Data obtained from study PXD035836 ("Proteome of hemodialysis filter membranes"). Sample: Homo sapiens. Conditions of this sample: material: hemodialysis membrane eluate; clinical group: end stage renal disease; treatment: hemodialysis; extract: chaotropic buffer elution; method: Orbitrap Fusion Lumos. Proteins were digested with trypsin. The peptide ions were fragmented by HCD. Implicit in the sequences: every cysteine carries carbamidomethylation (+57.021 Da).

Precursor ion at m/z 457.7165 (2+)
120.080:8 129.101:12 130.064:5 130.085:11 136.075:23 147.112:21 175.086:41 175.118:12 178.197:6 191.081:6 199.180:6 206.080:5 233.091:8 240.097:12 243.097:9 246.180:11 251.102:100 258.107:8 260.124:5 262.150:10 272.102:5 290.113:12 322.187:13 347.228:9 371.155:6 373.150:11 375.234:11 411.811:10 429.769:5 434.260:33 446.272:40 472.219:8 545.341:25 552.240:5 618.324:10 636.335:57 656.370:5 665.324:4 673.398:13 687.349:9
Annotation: 129.101 y1-H2O, 130.085 y1-NH3, 136.075 immonium Y, 147.112 y1, 246.180 y2, 251.102 a2, 272.102 int W(ox)S-H2O, 290.113 int W(ox)S, 347.228 y3, 434.260 y4, 618.324 y5-H2O, 636.335 y5
Interpretation: DYW(ox)STVK
Confidence: 0.90
Modified residues: oxidation on W3
Calculated monoisotopic mass: 913.4181 Da
Precursor error: +0.3 ppm
Bonds covered: 5 of 6
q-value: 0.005
Precursor neutral mass: 913.418 Da
Stretches of unproven order: D1-Y2